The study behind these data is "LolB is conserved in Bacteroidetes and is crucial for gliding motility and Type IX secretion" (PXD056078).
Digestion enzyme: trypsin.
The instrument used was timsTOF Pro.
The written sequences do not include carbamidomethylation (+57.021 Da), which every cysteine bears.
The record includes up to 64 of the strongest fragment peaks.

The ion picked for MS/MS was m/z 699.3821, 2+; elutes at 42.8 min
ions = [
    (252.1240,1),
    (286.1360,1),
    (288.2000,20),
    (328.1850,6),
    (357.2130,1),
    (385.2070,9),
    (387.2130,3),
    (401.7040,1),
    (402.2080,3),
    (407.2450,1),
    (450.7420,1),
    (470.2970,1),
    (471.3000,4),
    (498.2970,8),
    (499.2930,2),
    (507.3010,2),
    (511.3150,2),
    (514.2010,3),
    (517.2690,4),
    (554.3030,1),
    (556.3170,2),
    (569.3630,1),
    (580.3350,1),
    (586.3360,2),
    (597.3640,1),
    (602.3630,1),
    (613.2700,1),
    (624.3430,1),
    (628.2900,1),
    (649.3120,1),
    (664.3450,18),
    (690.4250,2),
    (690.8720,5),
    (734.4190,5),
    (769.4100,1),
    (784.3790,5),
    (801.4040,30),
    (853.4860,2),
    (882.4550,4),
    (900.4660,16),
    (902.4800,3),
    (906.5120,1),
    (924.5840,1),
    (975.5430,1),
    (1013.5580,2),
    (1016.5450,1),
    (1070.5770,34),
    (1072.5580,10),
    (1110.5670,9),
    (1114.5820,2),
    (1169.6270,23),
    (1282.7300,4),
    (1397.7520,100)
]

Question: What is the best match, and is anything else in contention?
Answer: DLVGIVHFNDIR
Match probability: 99%
Could also be: none found

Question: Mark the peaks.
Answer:
- 288.20: y2
- 328.19: b3
- 357.21: a4
- 385.21: b4
- 450.74: y7++
- 470.30: a5
- 498.30: b5
- 517.27: y4
- 569.36: a6
- 597.36: b6
- 664.35: y5
- 690.87: precursor-NH3++
- 734.42: b7
- 784.38: y6-NH3
- 801.40: y6
- 882.46: y7-H2O
- 900.47: y7
- 1013.56: y8
- 1070.58: y9
- 1110.57: b10
- 1169.63: y10
- 1282.73: y11
- 1397.75: precursor